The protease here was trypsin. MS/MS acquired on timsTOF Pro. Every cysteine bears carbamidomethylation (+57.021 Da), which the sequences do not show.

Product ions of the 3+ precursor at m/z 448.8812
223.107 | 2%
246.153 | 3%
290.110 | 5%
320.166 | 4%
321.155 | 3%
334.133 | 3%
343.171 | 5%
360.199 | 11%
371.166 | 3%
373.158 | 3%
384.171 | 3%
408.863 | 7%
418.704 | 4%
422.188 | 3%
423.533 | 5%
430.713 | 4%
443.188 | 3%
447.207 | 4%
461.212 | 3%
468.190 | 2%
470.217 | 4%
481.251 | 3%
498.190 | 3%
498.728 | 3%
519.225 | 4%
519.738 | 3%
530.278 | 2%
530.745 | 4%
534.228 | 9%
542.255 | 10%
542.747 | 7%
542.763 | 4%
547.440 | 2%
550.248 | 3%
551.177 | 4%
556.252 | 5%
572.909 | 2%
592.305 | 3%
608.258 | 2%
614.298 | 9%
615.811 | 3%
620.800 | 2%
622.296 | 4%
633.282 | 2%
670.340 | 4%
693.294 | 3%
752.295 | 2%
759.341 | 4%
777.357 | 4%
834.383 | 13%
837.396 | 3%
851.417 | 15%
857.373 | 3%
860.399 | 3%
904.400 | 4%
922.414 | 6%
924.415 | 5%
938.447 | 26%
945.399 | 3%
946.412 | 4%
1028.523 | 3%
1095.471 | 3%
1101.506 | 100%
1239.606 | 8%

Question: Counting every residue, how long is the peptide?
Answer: It contains 11 residues.

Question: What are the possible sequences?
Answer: DKYSGYRDNAR - 0.99

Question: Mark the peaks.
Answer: 246.153: y2 | 360.199: y3 | 851.417: y7 | 938.447: y8 | 1101.506: y9 | 550.248: b9++ | 343.171: y3-NH3 | 614.298: y5-NH3 | 777.357: y6-NH3 | 834.383: y7-NH3 | 461.212: y8-NH3++ | 542.255: y9-H2O++ | 542.747: y9-NH3++ | 534.228: b5-NH3

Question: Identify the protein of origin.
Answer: TonB-dependent receptor (BKM63_07250, A0A1J7BVF0), residues 583 to 593 (other genes whose proteins hold it: 1).

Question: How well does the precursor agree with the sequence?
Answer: The m/z should be 448.8812 in theory, so the error is 0.0 ppm.

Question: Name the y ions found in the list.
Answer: y2, y3, y7, y8 and y9.